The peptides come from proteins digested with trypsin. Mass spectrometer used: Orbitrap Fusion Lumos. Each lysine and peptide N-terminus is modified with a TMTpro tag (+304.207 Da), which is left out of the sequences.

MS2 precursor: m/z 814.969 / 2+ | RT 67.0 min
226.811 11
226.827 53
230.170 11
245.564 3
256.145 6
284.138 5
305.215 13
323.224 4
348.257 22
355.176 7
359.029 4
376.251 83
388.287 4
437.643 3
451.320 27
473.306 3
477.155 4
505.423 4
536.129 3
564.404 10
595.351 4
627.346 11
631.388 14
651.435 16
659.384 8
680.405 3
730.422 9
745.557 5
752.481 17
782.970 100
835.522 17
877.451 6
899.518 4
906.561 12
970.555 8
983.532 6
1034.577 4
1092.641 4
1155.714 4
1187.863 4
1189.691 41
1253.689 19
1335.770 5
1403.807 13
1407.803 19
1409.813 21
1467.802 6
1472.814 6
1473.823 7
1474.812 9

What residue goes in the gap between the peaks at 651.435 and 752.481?
The separation is 101.046, consistent with threonine (T) at residue mass 101.048.

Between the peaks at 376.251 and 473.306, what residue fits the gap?
A gap of 97.055 fits proline (P), residue mass 97.053.

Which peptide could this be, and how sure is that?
{"APWAM[+15.9949]TSLK": 0.99}

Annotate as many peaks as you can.
intact tag = 305.215, a1 = 348.257, int. PWA = 355.176, b1 = 376.251, y1 = 451.320, b2 = 473.306, y2 = 564.404, y8-CH4SO++ = 595.351, y8++ = 627.346, a3 = 631.388, y3 = 651.435, b3 = 659.384, b4 = 730.422, y4 = 752.481, precursor-CH4SO++ = 782.970, y5-CH4SO = 835.522, b5 = 877.451, y5 = 899.518, y6-CH4SO = 906.561, y6 = 970.555, y7-CH4SO = 1092.641, y8-CH4SO = 1189.691, y8 = 1253.689

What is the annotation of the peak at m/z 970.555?
m/z 970.555, ion y6, the last 6 residues (AMTSLK), charge 1+.

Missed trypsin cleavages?
None were missed.

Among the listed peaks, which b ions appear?
b1, b2, b3, b4 and b5.

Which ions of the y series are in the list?
y1, y2, y3, y4, y5, y6 and y8.